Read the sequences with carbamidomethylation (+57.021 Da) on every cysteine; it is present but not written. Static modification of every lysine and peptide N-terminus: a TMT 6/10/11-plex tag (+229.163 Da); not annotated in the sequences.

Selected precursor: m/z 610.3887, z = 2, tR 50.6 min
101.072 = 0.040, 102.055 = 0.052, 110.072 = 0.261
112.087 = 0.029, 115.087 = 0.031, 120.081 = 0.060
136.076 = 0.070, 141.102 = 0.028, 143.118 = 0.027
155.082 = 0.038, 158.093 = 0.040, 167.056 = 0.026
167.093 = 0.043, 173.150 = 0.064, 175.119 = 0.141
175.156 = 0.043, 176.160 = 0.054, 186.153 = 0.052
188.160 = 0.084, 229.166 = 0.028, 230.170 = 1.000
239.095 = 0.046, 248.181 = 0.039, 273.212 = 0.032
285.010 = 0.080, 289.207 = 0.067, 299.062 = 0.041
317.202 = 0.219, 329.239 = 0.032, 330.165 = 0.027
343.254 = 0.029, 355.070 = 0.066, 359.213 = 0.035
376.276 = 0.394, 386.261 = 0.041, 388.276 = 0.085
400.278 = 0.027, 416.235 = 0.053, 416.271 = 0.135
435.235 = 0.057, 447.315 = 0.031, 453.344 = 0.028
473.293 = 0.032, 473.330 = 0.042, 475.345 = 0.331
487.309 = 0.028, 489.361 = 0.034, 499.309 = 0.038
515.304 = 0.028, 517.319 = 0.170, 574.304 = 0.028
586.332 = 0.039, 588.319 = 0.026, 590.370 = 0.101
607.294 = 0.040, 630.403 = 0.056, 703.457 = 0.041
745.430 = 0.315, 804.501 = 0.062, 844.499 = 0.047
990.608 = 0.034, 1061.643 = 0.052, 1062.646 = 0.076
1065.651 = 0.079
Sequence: SVTVEVK
Probability correct: 0.90
Elemental formula: C49[13C]8H100N10[15N]2O16
Precursor error: +3.2 ppm
Cleavages seen: 5 of 6
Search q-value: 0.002
Protein: Coiled-coil domain-containing protein 73 (Ccdc73, Q8CDM4)
Residues: 510-516
Species: Mus musculus
Fragment ions:
101.072 = 0.040 "?", 102.055 = 0.052 "Imm-E", 110.072 = 0.261 "?"
112.087 = 0.029 "?", 115.087 = 0.031 "?", 120.081 = 0.060 "?"
136.076 = 0.070 "?", 141.102 = 0.028 "?", 143.118 = 0.027 "?"
155.082 = 0.038 "?", 158.093 = 0.040 "?", 167.056 = 0.026 "?"
167.093 = 0.043 "?", 173.150 = 0.064 "?", 175.119 = 0.141 "?"
175.156 = 0.043 "?", 176.160 = 0.054 "?", 186.153 = 0.052 "?"
188.160 = 0.084 "?", 229.166 = 0.028 "?", 230.170 = 1.000 "intact tag"
239.095 = 0.046 "?", 248.181 = 0.039 "?", 273.212 = 0.032 "?"
285.010 = 0.080 "?", 289.207 = 0.067 "a1", 299.062 = 0.041 "?"
317.202 = 0.219 "b1", 329.239 = 0.032 "?", 330.165 = 0.027 "int(TVE)"
343.254 = 0.029 "?", 355.070 = 0.066 "?", 359.213 = 0.035 "?"
376.276 = 0.394 "y1", 386.261 = 0.041 "?", 388.276 = 0.085 "a2"
400.278 = 0.027 "?", 416.235 = 0.053 "?", 416.271 = 0.135 "b2"
435.235 = 0.057 "?", 447.315 = 0.031 "?", 453.344 = 0.028 "?"
473.293 = 0.032 "?", 473.330 = 0.042 "?", 475.345 = 0.331 "y2"
487.309 = 0.028 "?", 489.361 = 0.034 "?", 499.309 = 0.038 "b3-H2O"
515.304 = 0.028 "?", 517.319 = 0.170 "b3", 574.304 = 0.028 "?"
586.332 = 0.039 "?", 588.319 = 0.026 "?", 590.370 = 0.101 "?"
607.294 = 0.040 "?", 630.403 = 0.056 "?", 703.457 = 0.041 "y4"
745.430 = 0.315 "b5", 804.501 = 0.062 "y5", 844.499 = 0.047 "b6"
990.608 = 0.034 "?", 1061.643 = 0.052 "?", 1062.646 = 0.076 "?"
1065.651 = 0.079 "?"

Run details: The biological source of the sample is Mus musculus. Recorded for this sample: material: skeletal muscle. Protein cleavage by trypsin. The measurements were made on Q Exactive HF.